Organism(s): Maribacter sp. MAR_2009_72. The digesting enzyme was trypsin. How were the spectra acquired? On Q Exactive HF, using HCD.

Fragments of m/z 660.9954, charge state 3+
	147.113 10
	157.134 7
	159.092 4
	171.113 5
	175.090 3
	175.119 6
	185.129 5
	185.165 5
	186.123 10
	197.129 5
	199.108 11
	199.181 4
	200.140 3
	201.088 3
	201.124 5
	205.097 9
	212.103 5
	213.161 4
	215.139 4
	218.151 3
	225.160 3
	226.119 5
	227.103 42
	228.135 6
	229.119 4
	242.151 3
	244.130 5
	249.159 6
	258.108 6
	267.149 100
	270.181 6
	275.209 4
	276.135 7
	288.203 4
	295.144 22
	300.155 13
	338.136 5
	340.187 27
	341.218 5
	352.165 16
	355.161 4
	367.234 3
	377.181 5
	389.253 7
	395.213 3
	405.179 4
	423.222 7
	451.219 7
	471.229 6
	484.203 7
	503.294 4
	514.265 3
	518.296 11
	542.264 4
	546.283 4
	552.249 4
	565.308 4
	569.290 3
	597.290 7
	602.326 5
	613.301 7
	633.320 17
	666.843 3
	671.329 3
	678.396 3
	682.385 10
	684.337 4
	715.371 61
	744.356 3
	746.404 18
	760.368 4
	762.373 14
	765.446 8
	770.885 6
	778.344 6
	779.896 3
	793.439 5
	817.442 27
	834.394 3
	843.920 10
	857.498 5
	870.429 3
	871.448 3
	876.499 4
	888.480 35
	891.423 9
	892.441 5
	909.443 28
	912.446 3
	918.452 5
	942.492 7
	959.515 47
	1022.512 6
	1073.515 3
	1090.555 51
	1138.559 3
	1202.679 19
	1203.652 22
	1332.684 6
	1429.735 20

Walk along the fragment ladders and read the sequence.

The precursor appears at m/z 660.9954 with charge 3+; its neutral mass is 1979.964 Da.

y ladder, read from the C-terminal end, beginning with water plus a proton (19.018):
y1 147.113: +128.095 = K
y2 275.209: +128.096 = K
y3 389.253: +114.044 = N
y4 518.296: +129.043 = E
y5 633.320: +115.024 = D
y6 746.404: +113.084 = L/I
y7 817.442: +71.038 = A
y8 888.480: +71.038 = A
y9 959.515: +71.035 = A
y10 1090.555: +131.040 = M
y11 1203.652: +113.097 = L/I
y12 1332.684: +129.032 = E
y13 1429.735: +97.051 = P
Subtract the last y ion from the whole peptide (MH+): 551.24 = unidentified residues

From a start of one proton (1.007), the b ions read from the N-terminal end:
b2 295.144: +294.137 = perhaps F + F
b3 352.165: +57.021 = G
b5 552.249: +200.084 = a mass that would fit A + E
b7 778.344: +226.095 = a mass that would fit E + P
b8 891.423: +113.079 = L/I

The steps fix [294.137 Da]G[200.084 Da]PELMAAALDENKK, where a mass stands for residues that they leave open. Leu and Ile weigh the same, so both are written L.

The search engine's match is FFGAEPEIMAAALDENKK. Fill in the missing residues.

FF weighs 294.137, for the gap of 294.137.
AE weighs 200.080, for the gap of 200.084.
The peptide's calculated mass is 1979.966 Da.

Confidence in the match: near certain, 99%
Fragment ions: y1 at 147.113; y2 at 275.209; y3 at 389.253; y4 at 518.296; y5 at 633.320; y6 at 746.404; y7 at 817.442; y8 at 888.480; y9 at 959.515; y10 at 1090.555; y11 at 1203.652; y11++ at 602.326; y12 at 1332.684; y12++ at 666.843; y13 at 1429.735; y13++ at 715.371; y14++ at 779.896; y16++ at 843.920; b2 at 295.144; b3 at 352.165; b5 at 552.249; b7 at 778.344; b8 at 891.423; y8-NH3 at 871.448; y9-NH3 at 942.492; y14-H2O++ at 770.885; a2 at 267.149; internal AL-CO at 157.134; internal AL at 185.129; internal EP-CO at 199.108; internal AE at 201.088; internal LD-CO at 201.124; internal FG at 205.097; internal EP at 227.103; internal LD at 229.119; internal GAE at 258.108; internal FGA at 276.135; internal ALD at 300.155; internal PEI at 340.187; internal GAEP at 355.161; internal FGAE at 405.179; internal PEIM at 471.229; internal PEIMA at 542.264; internal PEIMAA at 613.301